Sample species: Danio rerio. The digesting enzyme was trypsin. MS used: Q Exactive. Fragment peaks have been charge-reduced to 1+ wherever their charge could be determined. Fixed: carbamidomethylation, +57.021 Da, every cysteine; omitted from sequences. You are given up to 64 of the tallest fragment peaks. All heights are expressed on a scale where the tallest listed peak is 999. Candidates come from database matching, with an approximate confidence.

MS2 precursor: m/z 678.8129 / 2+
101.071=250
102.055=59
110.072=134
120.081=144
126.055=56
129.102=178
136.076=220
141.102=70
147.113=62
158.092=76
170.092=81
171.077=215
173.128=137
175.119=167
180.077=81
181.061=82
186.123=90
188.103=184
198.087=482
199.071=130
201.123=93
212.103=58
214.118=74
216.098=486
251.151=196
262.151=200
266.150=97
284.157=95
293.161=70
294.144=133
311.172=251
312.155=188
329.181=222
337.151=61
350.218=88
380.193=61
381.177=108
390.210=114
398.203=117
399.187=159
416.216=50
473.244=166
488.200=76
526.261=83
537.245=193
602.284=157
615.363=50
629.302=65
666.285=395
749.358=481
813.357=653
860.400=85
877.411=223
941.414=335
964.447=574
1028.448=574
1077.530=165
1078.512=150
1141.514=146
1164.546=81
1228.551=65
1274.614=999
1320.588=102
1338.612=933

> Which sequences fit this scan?
- QSLSQFEM(+15.99)QSR, 0.99

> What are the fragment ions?
a1 101.071; immonium E 102.055; immonium F 120.081; y1-NH3 158.092; SL-CO internal 173.128; y1 175.119; a2 188.103; b2-H2O 198.087; b2-NH3 199.071; SL internal 201.123; b2 216.098; y2 262.151; b3-H2O 311.172; b3-NH3 312.155; b3 329.181; y3 390.210; b4-H2O 398.203; b4-NH3 399.187; b4 416.216; y4-CH4SO 473.244; b5-H2O 526.261; y4 537.245; y5-CH4SO 602.284; y5 666.285; y6-CH4SO 749.358; y6 813.357; y7-CH4SO 877.411; y7 941.414; y8-CH4SO 964.447; y8 1028.448; y9-CH4SO 1077.530; y10 1228.551

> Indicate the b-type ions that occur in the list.
b2, b3 and b4.

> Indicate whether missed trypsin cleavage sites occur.
Count: 0.

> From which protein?
Cleavage and polyadenylation specificity factor subunit 6 (cpsf6, Q6NWC6), residues 162 to 172.